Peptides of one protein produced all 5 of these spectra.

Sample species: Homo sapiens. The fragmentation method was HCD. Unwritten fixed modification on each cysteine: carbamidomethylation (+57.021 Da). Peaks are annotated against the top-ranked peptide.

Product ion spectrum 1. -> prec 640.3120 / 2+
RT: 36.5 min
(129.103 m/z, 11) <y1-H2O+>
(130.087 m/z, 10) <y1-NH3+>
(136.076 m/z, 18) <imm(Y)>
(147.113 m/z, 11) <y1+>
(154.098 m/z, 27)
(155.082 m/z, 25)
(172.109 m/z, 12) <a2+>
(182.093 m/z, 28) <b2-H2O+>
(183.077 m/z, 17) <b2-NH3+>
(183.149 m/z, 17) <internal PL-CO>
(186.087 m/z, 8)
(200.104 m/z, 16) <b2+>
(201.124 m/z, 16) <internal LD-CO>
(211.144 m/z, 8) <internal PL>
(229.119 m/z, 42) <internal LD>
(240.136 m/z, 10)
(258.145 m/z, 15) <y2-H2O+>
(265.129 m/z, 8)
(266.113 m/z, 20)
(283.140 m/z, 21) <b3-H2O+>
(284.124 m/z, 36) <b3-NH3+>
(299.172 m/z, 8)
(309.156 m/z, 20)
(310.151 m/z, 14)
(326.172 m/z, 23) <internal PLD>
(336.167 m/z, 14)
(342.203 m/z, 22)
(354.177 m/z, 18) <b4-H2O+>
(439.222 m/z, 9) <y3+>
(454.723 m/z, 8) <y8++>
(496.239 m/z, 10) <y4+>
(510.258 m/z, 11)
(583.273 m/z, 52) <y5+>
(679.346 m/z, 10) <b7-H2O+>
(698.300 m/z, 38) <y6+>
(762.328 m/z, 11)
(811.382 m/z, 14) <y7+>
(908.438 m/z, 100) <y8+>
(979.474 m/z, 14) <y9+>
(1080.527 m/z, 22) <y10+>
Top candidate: QATAPLDSGYEK, secure, 99%

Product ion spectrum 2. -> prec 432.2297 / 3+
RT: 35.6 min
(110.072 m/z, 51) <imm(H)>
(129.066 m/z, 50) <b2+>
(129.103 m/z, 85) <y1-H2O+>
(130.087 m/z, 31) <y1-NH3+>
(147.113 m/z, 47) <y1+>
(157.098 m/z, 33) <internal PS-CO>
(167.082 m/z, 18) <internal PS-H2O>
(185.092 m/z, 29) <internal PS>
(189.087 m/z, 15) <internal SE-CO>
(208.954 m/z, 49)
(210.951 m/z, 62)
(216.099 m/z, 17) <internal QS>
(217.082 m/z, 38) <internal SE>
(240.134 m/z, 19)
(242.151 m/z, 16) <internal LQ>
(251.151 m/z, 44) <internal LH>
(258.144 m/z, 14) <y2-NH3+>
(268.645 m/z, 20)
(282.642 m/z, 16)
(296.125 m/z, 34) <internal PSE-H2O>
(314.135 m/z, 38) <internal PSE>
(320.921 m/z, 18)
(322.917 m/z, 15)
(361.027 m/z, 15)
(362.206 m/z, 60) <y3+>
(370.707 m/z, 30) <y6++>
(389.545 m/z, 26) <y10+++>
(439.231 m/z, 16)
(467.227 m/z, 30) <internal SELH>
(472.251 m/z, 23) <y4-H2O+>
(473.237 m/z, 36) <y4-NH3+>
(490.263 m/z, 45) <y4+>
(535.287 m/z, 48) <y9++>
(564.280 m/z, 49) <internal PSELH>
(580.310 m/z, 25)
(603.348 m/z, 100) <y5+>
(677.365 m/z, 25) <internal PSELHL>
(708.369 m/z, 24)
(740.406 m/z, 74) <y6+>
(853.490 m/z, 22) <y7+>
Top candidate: GAPSELHLQSQK, secure, 99%

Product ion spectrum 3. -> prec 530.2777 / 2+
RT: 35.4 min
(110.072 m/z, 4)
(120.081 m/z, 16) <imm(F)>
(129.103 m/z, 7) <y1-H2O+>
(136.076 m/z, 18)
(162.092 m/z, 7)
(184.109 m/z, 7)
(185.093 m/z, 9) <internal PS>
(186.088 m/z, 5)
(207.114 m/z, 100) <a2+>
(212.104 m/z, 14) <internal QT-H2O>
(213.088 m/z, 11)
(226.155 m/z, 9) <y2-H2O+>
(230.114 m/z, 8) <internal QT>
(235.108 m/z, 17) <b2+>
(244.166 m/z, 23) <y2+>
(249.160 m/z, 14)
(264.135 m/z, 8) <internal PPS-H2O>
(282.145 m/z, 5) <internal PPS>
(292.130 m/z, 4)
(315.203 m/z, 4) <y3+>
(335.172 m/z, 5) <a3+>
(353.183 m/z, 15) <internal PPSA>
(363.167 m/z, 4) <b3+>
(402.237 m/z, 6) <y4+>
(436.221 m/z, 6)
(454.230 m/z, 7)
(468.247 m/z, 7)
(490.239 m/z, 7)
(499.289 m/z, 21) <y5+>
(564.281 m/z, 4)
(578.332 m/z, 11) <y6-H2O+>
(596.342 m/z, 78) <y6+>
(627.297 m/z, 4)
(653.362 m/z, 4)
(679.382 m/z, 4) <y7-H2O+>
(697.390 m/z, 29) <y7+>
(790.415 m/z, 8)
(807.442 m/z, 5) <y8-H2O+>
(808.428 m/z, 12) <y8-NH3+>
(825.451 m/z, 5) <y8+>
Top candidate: SFQTPPSAPK, secure, 99%

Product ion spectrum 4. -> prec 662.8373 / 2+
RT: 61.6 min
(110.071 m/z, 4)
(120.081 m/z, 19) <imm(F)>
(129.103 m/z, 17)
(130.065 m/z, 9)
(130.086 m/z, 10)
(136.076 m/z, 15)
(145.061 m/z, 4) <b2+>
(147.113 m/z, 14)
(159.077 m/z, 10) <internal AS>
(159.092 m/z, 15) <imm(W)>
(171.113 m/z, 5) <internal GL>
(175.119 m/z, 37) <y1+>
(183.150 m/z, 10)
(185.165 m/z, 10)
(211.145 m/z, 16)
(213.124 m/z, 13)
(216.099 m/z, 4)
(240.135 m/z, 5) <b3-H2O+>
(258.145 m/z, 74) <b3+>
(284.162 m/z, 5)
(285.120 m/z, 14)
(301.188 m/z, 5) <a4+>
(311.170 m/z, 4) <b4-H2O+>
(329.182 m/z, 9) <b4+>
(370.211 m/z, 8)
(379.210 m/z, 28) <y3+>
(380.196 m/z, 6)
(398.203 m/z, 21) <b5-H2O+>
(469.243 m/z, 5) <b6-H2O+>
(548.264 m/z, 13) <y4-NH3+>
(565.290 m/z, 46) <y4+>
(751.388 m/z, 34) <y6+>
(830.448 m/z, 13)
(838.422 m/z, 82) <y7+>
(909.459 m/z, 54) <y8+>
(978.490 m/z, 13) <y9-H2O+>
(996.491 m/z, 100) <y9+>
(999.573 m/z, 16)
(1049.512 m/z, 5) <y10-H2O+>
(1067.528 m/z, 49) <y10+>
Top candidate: SGLASASSVWGFR, secure, 99%

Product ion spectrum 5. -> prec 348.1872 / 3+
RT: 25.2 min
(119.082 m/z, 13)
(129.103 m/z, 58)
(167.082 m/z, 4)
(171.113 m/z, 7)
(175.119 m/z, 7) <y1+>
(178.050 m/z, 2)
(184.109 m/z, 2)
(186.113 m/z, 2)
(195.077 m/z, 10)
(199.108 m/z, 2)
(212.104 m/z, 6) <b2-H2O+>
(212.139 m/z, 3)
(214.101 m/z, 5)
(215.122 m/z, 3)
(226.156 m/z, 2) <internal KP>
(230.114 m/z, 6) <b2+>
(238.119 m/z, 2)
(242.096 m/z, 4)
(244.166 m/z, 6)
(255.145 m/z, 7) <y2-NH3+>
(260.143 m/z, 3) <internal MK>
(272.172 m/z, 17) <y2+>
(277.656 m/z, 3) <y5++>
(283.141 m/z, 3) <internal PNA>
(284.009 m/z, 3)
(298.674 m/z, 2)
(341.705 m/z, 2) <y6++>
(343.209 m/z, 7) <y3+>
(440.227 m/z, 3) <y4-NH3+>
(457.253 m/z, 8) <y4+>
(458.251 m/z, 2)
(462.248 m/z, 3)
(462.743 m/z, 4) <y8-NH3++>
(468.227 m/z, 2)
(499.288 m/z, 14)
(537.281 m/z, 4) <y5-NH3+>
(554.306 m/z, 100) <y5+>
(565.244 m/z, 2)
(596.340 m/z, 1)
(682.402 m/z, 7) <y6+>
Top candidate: TQMKPNAPR, secure, 99%

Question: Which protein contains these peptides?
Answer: Interleukin-27 receptor subunit alpha (IL27RA, Q6UWB1).

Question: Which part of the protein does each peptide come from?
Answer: GAPSELHLQSQK (61-72), TQMKPNAPR (124-132), SFQTPPSAPK (225-234), SGLASASSVWGFR (399-411), QATAPLDSGYEK (604-615).

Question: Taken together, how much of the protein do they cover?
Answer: 9% of the protein: 56 of 636 residues.